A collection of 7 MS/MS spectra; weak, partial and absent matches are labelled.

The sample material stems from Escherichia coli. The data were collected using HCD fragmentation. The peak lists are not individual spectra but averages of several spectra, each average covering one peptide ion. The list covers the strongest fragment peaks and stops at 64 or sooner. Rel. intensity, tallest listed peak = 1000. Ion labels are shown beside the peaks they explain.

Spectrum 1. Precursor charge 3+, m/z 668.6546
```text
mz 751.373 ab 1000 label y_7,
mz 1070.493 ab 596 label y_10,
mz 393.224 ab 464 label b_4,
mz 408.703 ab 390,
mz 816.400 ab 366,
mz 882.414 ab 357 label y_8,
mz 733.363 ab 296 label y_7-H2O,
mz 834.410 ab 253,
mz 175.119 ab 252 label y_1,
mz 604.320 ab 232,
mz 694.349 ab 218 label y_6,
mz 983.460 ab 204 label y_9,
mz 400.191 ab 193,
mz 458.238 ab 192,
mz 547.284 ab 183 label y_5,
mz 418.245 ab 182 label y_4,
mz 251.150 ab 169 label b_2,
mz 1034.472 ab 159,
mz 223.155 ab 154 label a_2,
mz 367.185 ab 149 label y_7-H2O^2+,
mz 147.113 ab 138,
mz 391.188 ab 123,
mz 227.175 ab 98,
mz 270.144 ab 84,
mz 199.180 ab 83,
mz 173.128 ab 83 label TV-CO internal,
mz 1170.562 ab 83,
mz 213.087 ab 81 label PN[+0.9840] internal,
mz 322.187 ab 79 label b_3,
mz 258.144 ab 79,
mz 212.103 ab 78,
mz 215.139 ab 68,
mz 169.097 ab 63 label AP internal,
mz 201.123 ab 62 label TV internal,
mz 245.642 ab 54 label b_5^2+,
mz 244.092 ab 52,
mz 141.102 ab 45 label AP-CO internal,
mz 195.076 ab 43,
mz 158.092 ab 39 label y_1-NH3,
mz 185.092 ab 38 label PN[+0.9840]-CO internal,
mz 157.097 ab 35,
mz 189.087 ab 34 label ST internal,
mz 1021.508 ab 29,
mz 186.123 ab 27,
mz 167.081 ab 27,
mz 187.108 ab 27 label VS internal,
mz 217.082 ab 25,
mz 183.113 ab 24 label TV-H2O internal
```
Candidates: {"HIAAPN[+0.9840]ETVSTMGFEAATR": "99%"}
Intensity explained: 63%

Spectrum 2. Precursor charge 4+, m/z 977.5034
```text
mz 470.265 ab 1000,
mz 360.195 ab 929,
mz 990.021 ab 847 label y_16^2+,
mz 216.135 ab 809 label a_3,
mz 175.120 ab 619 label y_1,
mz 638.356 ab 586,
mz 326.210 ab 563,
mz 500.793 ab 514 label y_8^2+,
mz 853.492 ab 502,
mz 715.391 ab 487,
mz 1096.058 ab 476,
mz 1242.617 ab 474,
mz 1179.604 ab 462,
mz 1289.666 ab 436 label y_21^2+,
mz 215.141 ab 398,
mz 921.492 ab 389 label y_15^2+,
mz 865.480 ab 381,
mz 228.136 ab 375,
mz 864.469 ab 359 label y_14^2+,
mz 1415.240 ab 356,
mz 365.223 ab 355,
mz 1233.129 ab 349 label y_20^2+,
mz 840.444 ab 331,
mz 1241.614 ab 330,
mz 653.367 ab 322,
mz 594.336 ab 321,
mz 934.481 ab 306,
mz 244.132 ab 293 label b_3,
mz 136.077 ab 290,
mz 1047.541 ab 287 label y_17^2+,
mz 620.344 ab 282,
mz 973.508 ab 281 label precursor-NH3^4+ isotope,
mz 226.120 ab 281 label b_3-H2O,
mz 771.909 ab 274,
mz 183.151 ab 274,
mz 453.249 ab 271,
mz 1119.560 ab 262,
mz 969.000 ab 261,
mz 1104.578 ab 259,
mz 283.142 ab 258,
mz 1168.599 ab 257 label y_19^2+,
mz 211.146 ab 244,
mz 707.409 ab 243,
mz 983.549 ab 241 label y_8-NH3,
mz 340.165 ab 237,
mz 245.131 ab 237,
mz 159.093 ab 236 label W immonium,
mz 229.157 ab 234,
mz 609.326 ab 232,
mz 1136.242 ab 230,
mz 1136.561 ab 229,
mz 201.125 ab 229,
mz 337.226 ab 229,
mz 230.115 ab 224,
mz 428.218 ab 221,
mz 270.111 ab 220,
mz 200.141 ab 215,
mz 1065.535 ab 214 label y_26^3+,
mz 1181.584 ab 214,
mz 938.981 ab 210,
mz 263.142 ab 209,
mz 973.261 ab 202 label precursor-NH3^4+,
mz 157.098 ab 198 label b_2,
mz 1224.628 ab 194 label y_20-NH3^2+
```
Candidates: {"GVSKLEVNHDHLLEELDHNWEVLAEPIQTVMRR": "90%"}
Intensity explained: 31%

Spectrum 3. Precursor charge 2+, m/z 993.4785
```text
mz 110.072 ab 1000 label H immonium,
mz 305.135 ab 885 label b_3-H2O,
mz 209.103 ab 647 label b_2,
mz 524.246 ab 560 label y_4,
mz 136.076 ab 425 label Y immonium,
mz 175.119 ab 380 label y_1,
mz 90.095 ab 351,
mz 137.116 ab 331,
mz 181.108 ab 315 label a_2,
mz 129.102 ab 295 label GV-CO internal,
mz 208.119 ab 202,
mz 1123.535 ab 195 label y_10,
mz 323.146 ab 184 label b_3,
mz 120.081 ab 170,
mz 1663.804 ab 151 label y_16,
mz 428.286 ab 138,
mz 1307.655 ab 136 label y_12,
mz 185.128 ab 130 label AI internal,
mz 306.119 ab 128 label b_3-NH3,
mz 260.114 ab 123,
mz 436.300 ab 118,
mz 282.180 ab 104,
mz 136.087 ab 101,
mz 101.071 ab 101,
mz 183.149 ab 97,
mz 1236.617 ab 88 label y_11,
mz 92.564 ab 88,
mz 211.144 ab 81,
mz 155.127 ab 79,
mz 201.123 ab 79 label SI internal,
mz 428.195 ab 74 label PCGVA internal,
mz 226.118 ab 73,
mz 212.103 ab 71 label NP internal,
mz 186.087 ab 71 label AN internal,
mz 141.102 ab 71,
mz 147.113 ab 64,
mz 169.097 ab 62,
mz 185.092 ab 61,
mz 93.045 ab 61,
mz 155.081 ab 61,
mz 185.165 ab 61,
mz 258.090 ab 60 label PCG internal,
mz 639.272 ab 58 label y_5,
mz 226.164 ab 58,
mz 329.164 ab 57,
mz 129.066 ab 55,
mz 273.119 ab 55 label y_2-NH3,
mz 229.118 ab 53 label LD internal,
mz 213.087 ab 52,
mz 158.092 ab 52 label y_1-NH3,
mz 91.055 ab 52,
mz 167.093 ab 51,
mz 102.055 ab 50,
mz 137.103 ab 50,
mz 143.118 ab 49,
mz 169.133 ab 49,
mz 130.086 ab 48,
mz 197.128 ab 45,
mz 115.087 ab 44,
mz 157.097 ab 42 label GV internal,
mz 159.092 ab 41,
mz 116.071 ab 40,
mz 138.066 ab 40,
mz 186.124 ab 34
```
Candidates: {"HANPCGVAIGNSILDAYDR": "90%"}
Intensity explained: 64%

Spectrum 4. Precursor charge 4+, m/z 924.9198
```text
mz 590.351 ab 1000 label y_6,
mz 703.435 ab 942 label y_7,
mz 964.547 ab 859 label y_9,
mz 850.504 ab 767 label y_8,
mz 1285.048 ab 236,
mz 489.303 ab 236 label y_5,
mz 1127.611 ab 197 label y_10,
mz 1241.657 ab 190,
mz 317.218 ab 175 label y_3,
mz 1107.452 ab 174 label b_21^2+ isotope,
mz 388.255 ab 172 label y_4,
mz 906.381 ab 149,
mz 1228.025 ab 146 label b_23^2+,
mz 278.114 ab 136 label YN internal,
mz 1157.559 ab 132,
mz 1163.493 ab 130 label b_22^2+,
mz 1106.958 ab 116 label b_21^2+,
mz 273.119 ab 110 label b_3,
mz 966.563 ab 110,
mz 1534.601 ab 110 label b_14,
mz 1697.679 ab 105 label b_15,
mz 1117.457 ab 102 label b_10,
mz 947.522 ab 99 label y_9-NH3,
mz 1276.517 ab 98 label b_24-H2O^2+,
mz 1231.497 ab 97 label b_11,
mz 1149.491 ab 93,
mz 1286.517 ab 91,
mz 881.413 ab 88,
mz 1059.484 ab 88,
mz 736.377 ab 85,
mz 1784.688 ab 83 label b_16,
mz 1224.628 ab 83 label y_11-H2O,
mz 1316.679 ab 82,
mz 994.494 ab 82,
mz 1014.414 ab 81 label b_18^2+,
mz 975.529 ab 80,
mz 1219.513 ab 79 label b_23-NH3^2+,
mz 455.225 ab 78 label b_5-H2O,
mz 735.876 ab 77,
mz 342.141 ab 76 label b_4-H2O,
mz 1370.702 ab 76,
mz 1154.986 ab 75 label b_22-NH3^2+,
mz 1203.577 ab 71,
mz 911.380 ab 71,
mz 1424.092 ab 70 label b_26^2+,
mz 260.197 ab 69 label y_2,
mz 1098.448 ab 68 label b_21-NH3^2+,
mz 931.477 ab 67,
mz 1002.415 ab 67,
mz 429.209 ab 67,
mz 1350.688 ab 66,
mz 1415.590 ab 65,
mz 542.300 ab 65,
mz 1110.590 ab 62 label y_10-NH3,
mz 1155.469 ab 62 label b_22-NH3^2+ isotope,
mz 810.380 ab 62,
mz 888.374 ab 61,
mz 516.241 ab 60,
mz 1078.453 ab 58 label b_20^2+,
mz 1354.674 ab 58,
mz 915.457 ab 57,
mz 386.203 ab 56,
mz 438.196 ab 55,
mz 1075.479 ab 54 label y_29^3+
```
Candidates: {"GNTSLYDHNN[+0.9840]NTSDYSKN[+0.9840]GAGIEN[+0.9840]YNFITTAGLK": "65%", "GNTSLYDHN[+0.9840]NNTSDYSKN[+0.9840]GAGIEN[+0.9840]YNFITTAGLK": "20%", "GNTSLYDHNNN[+0.9840]TSDYSKN[+0.9840]GAGIEN[+0.9840]YNFITTAGLK": "10%"}

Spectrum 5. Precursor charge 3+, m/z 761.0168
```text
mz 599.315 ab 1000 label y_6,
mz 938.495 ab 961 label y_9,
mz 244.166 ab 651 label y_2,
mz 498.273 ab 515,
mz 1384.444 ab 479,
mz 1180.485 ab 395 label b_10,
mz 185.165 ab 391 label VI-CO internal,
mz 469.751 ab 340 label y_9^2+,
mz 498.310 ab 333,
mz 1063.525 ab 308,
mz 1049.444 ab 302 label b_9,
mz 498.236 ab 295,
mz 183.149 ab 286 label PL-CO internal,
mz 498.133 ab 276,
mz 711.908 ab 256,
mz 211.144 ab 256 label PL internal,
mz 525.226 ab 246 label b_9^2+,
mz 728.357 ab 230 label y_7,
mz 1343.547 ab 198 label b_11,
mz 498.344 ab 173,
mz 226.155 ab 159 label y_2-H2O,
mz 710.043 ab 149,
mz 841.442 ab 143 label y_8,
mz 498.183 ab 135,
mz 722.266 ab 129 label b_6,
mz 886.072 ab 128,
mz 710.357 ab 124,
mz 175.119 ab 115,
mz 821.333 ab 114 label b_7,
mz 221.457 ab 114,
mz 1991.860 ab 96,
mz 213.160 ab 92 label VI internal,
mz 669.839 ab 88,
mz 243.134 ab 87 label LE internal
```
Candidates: {"GQY[+79.9663]GHVVIDMYPLEPGSNPK": "90%"}
Intensity explained: 63%

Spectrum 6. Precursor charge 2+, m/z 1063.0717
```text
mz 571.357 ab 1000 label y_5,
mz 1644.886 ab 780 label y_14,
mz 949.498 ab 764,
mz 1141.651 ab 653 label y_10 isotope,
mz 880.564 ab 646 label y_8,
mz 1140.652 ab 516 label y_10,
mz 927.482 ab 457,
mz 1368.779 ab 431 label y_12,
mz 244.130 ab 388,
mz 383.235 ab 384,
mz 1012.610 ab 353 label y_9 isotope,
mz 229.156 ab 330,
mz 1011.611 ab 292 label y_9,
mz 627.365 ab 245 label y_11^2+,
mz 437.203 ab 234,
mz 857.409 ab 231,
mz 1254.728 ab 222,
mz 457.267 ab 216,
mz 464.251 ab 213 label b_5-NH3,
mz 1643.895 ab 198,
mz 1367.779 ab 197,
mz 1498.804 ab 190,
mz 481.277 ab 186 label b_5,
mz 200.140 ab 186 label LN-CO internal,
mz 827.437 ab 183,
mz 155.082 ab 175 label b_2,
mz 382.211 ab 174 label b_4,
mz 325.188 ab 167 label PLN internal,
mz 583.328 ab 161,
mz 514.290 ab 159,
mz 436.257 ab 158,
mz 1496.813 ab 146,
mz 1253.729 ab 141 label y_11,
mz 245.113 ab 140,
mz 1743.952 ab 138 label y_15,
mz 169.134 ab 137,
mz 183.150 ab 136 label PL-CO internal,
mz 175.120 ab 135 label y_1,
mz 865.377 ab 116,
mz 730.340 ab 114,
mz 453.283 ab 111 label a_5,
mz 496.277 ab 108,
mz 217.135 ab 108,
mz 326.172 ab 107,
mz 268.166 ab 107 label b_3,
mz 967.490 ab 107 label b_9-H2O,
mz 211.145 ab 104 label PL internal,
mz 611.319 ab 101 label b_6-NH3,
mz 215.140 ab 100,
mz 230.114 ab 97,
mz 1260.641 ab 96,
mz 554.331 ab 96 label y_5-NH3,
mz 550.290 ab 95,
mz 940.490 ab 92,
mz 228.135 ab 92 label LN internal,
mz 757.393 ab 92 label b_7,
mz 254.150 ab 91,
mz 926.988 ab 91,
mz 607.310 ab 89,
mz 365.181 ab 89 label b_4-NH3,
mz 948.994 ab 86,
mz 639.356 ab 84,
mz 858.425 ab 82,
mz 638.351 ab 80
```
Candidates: {"GPLNVFEN[+0.9840]IEMPLVPVLSR": "99%"}
Intensity explained: 53%

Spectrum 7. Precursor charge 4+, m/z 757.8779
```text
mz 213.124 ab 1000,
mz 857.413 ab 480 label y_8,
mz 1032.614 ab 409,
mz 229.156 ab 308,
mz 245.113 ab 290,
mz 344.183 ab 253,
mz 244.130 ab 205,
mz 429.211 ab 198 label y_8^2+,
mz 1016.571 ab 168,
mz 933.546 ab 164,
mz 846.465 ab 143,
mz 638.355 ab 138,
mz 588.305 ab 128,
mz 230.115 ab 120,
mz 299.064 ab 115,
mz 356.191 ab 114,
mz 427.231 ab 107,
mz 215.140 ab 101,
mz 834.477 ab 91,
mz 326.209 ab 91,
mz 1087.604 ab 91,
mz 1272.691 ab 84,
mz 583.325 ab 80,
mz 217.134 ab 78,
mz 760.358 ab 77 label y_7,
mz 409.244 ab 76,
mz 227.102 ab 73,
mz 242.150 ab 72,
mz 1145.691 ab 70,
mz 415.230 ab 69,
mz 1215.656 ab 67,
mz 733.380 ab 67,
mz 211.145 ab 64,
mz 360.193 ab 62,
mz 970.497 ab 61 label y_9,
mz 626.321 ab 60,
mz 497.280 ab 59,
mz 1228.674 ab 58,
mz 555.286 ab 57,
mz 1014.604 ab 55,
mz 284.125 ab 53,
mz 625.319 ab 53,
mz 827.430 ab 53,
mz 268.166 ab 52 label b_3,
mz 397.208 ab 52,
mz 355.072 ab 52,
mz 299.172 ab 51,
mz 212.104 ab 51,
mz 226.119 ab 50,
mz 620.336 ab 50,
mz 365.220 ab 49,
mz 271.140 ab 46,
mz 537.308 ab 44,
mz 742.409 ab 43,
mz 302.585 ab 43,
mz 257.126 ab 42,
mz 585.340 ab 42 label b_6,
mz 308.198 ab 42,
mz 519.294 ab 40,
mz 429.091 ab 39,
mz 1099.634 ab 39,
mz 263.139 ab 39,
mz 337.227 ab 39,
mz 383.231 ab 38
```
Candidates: {"GIPVFAIVDTNSDPDGVDFVIPGNDDAIR": "60%", "something unlisted": "40%"}